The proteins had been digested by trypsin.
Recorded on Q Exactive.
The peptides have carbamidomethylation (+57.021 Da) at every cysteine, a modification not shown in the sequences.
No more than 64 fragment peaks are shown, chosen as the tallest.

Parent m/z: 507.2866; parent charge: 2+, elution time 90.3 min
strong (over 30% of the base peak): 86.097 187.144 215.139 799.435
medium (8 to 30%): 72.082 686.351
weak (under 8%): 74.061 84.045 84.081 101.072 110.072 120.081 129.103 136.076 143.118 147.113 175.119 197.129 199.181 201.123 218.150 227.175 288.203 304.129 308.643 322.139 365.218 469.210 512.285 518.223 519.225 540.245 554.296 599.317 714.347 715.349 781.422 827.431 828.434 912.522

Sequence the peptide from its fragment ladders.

The precursor is at m/z 507.2866, its charge is 2+, and its neutral mass is 1012.559 Da.

Here is the y series, read from the C-terminus and starting from water plus a proton (19.018):
y1 147.113: +128.095 = K
y2 218.150: +71.037 = A
y3 365.218: +147.068 = F
y4 512.285: +147.067 = F
y5 599.317: +87.032 = S
y6 686.351: +87.034 = S
y7 799.435: +113.084 = L/I
y8 912.522: +113.087 = L/I
Spacing between the final y ion and MH+: 101.04 = T

Matched peptide: TLLSSFFAK. Calculated mass: 1012.559 Da. The mass differences alone cannot distinguish L from I.

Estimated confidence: 99%
Annotation:
* 147.11 = y1 +K
* 218.15 = y2 +A
* 365.22 = y3 +F
* 512.29 = y4 +F
* 599.32 = y5 +S
* 686.35 = y6 +S
* 799.44 = y7 +L
* 912.52 = y8 +L
* 215.14 = b2 +TL
* 129.10 = y1-H2O
* 201.12 = y2-NH3
* 781.42 = y7-H2O
* 197.13 = b2-H2O
* 74.06 = a1
* 187.14 = a2
* 199.18 = LL-CO internal
* 227.18 = LL internal
* 304.13 = SSF-H2O internal
* 322.14 = SSF internal
* 469.21 = SSFF internal
* 84.08 = immonium K-NH3
* 86.10 = immonium L/I
* 120.08 = immonium F